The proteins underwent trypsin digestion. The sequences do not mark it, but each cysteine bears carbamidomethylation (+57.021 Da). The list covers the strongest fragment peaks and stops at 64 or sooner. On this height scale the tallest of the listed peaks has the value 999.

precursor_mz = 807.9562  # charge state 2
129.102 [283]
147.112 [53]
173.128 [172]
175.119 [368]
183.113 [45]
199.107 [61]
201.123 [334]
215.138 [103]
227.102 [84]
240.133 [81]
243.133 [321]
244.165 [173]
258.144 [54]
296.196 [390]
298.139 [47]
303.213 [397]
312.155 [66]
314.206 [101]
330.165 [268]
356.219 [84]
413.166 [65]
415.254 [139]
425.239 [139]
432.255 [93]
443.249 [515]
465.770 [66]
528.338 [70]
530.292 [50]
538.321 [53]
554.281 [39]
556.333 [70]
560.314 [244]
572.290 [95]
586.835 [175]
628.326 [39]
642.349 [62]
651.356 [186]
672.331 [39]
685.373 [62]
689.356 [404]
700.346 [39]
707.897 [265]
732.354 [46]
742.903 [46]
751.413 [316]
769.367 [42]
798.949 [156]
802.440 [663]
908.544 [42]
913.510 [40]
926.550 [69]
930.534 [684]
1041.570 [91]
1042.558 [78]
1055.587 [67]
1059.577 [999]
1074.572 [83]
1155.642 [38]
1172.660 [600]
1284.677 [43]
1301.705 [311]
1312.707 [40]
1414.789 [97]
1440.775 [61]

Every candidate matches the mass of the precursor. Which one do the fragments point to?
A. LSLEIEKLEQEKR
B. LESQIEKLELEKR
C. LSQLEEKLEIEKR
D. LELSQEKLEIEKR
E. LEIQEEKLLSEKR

Best fit: A
Matched ions (b and y): 25 for A, 9 for B, 10 for C, 12 for D and 8 for E.

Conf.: very strong, 99%
Fragment annotation:
ion	m/z
y8	1059.577
y7	930.534
y6	802.440
y9	1172.660
b4	443.249
y5	689.356
y2	303.213
b3-H2O	296.196
y1	175.119
b2	201.123
int LE	243.133
y12++	751.413
y10	1301.705
int SLE	330.165
y11++	707.897
y4	560.314
y10++	651.356
y9++	586.835
a2	173.128
prec-H2O++	798.949
b4-H2O	425.239
a4	415.254
int LE-CO	215.138
b3	314.206
y11	1414.789
y3	432.255
y8-H2O	1041.570
int LEI	356.219
int EK-H2O	240.133
y8-NH3	1042.558
a5	528.338
b5	556.333
b8	926.550
b9	1055.587
int SLE-H2O	312.155
y7++	465.770
b6	685.373
y10-H2O++	642.349
int EK	258.144
b5-H2O	538.321
y8++	530.292
y12-NH3++	742.903
b2-H2O	183.113
y10-NH3	1284.677
b8-H2O	908.544
b11	1312.707
y7-NH3	913.510
y5-NH3	672.331
y9-NH3	1155.642